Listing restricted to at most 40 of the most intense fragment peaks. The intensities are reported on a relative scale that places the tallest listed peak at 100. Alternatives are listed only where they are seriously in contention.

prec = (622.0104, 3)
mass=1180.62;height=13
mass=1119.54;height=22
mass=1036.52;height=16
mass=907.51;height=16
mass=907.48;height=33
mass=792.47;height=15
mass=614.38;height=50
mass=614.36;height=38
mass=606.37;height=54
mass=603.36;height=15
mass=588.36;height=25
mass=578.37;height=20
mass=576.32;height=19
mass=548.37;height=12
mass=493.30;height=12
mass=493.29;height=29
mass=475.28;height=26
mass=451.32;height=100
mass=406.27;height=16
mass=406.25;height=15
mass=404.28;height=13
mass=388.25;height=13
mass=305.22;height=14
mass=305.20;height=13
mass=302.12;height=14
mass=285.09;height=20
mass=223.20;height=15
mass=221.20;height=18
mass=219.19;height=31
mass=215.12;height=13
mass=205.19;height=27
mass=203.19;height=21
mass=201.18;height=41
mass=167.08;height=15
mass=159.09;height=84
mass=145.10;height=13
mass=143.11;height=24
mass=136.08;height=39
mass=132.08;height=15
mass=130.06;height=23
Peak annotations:
| m/z | ion |
|---|---|
| 451.32 | y1 |
| 159.09 | immonium W |
| 606.37 | b3 |
| 614.38 | y2 |
| 136.08 | immonium Y |
| 907.48 | b5 |
| 493.29 | b2 |
| 475.28 | b2-H2O |
| 588.36 | b3-H2O |
| 1119.54 | b7-H2O |
| 406.27 | b1 |
| 1036.52 | b6 |
| 406.25 | y4-NH3++ |
| 792.47 | b4 |
First choice: (itraq8)-TSIWDETLYK(itraq8)
Estimated probability: 99%
PTMs: an iTRAQ 8-plex tag on the N-terminus and an iTRAQ 8-plex tag on K10; Formula: C72[13C]14H134N18[15N]2O25; Theoretical neutral mass: 1863.0239 Da; Precursor error: -7.8 ppm; Backbone bonds with an ion: 8 of 9; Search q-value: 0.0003; Order taken from the database: T7-L8

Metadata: Sample origin: Felis catus. Conditions of this sample: time: 7 days post-infection. Proteins were cut into peptides with trypsin. Tandem mass spectra were obtained on TripleTOF 5600.